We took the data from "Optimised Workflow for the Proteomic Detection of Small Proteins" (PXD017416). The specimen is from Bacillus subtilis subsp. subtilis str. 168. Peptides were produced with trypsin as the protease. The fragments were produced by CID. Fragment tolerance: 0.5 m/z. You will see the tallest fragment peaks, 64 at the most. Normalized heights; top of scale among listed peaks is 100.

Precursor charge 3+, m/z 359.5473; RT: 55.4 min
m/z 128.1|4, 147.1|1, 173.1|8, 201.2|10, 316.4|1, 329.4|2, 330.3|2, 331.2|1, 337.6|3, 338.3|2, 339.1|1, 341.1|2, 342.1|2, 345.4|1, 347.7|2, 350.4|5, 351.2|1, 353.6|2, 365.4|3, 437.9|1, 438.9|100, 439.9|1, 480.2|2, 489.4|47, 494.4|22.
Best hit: VTFPVRVMK
Assignment confidence: 99%
Other contenders: nothing close
PTMs: none
Matched intensity: 76%
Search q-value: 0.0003
From protein: Purine nucleoside phosphorylase 1 (punA, P46354)
Observed mass: 1075.620 Da
Order not fixed by the main ion series: P4-K9
Peak annotations: {"a2": 173.1, "b2": 201.2, "b3-H2O": 330.3, "p-H2O³⁺": 353.6, "y6²⁺": 365.4, "y7²⁺": 438.9, "y8²⁺": 489.4}